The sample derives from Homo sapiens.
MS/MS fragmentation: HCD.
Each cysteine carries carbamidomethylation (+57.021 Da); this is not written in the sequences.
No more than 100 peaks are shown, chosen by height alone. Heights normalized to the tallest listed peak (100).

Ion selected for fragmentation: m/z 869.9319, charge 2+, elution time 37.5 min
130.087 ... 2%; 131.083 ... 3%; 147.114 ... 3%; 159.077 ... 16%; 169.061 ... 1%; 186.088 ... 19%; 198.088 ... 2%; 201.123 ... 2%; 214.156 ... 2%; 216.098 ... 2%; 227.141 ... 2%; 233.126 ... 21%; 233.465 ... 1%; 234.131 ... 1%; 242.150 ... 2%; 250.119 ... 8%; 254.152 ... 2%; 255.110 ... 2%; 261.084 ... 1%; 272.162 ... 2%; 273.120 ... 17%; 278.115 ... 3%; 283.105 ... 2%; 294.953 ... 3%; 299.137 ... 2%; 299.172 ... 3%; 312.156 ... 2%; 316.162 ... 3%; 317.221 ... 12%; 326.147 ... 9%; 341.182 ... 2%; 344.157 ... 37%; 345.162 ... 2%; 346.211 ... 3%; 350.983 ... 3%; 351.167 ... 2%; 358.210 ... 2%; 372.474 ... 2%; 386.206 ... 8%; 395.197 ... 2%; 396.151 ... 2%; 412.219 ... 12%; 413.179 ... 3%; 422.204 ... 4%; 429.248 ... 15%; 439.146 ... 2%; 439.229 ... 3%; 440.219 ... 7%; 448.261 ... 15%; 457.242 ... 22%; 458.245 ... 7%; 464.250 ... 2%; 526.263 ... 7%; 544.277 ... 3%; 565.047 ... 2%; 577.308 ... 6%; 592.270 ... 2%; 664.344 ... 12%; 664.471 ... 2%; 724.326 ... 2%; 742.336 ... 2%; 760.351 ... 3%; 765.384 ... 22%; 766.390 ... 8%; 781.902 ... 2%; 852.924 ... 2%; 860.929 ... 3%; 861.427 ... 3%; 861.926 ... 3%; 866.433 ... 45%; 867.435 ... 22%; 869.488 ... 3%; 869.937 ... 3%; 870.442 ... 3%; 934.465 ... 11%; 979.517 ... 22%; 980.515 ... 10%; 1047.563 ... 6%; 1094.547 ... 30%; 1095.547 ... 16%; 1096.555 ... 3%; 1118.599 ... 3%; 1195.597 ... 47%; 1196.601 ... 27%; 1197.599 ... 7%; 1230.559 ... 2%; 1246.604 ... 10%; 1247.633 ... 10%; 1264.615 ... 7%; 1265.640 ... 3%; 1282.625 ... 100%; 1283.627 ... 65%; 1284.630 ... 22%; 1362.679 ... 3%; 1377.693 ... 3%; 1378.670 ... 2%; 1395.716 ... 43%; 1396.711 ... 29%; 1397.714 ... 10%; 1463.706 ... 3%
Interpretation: ASGQLSTDITTSEMGLK
Estimated confidence: 99%
Modifications: none
Theoretical neutral mass: 1737.8455 Da
Error: +2.2 ppm
Intensity explained: 84%
Bond coverage: 14 of 16
From protein: Rho GTPase-activating protein 29 (ARHGAP29, Q52LW3)
Position in protein: 16-32
Species: Homo sapiens
Order not fixed by the main ion series: A1-S2, G15-L16
Fragment matches: 147.114 (y1), 317.221 (y3), 448.261 (y4), 577.308 (y5), 664.344 (y6), 765.384 (y7), 866.433 (y8), 979.517 (y9), 1094.547 (y10), 1195.597 (y11), 1282.625 (y12), 1395.716 (y13), 159.077 (b2), 216.098 (b3), 344.157 (b4), 457.242 (b5), 544.277 (b6), 760.351 (b8), 130.087 (y1-NH3), 1264.615 (y12-H2O), 1377.693 (y13-H2O), 1378.670 (y13-NH3), 781.902 (y15-H2O^2), 198.088 (b3-H2O), 326.147 (b4-H2O), 439.229 (b5-H2O), 440.219 (b5-NH3), 526.263 (b6-H2O), 742.336 (b8-H2O), 131.083 (a2), 316.162 (a4), 429.248 (a5), 860.929 (parent-H2O^2), 869.937 (parent^2), 186.088 (GQ internal), 201.123 (LS internal), 214.156 (QL-CO internal), 242.150 (QL internal), 255.110 (SGQ-H2O internal), 273.120 (SGQ internal), 299.172 (GQL internal), 386.206 (SGQL internal), 345.162 (b4 M+1), 458.245 (b5 M+1), 766.390 (y7 M+1), 861.427 (parent-H2O^2 M+1), 861.926 (parent-H2O^2 M+2), 867.435 (y8 M+1), 870.442 (parent^2 M+1), 980.515 (y9 M+1), 1095.547 (y10 M+1), 1096.555 (y10 M+2), 1196.601 (y11 M+1), 1197.599 (y11 M+2), 1283.627 (y12 M+1), 1284.630 (y12 M+2), 1396.711 (y13 M+1), 1397.714 (y13 M+2)